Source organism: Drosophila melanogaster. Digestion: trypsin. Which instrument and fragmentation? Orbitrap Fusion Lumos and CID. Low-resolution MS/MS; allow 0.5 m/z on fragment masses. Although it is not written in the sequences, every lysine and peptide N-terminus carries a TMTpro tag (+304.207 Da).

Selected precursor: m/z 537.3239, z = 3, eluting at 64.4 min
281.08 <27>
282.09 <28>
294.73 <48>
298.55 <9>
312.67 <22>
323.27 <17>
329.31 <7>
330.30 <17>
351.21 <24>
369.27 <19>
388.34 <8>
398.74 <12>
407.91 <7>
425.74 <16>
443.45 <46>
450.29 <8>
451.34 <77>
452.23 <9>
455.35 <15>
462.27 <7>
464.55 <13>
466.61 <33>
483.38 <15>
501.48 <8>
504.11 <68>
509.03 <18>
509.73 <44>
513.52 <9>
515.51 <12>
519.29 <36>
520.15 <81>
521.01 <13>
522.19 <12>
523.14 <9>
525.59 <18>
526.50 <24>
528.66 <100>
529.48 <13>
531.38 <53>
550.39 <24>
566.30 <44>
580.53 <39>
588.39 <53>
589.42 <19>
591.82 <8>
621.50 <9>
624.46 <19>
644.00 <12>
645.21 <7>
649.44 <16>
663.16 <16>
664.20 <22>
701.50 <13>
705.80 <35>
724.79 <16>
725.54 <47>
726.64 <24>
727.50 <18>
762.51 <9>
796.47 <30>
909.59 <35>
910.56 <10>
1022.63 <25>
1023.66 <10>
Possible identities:
1) TFGDAIIHK | 0.99
Formula: C62[13C]14H122N14[15N]4O19; Matched intensity: 37%; From protein: GM14349p (anon-WO0153538.36, Q9VAC1); Residues: 201-209; Organism: Drosophila melanogaster
Ions assigned: 451.34 y1 +K, 588.39 y2 +H, 294.73 y2++, 701.50 y3 +I, 407.91 y4++ +I, 443.45 y5++ +A, 725.54 b4, 796.47 b5 +A, 398.74 b5++, 909.59 b6 +I, 455.35 b6++, 1022.63 b7 +I, 580.53 b8++ +H, 531.38 parent-H2O+++, 452.23 y1 M+1, 589.42 y2 M+1, 726.64 b4 M+1, 910.56 b6 M+1, 1023.66 b7 M+1